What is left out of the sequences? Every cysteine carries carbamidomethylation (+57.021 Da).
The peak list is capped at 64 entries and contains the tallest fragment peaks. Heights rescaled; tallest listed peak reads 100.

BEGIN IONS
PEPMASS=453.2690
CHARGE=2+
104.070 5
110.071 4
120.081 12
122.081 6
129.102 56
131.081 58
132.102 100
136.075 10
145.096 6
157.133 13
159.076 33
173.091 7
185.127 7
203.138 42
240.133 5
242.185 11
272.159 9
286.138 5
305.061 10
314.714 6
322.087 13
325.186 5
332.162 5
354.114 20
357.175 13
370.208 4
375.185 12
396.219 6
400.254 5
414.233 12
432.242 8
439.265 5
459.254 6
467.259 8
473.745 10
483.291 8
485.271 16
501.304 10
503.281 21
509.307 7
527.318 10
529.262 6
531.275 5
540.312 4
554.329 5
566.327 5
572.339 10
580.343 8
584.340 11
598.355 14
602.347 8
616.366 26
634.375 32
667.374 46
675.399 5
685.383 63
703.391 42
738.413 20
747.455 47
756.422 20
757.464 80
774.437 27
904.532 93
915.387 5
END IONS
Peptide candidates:
1. SAIKTTTAL (almost certain, 99%)
PTMs: none | Chemical formula: C39H72N10O14 | Theoretical neutral mass: 904.5229 Da | Intensity explained: 50% | Bond coverage: 7 of 8 | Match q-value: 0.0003 | Protein: DNA repair and recombination protein RAD54B (RAD54B, Q9Y620) | Observed mass: 904.523 Da
Fragment ions: 131.08 = a2; 132.10 = y1; 145.10 = internal TA-CO; 159.08 = b2; 173.09 = internal TA; 185.13 = y2-H2O; 203.14 = y2; 242.19 = internal IK; 272.16 = b3; 375.19 = internal TTTA; 400.25 = b4; 432.24 = internal KTTT; 483.29 = b5-H2O; 501.30 = b5; 584.34 = b6-H2O; 602.35 = b6; 616.37 = y6-H2O; 634.38 = y6; 675.40 = a7; 685.38 = b7-H2O; 703.39 = b7; 747.46 = y7; 756.42 = b8-H2O; 774.44 = b8

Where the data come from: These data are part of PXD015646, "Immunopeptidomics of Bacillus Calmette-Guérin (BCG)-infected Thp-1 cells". Sample conditions: organism: Homo sapiens infected with Mycobacterium bovis BCG; strain: THP-1; material: macrophage-like cells (PMA-differentiated); treatment: infection with BCG-GFP; extract: HLA class I-bound peptides (W6/32 immunoprecipitation); fraction: pooled odd HPLC fractions. Digestion enzyme: none used. The experiment used Orbitrap Fusion Lumos as its mass spectrometer.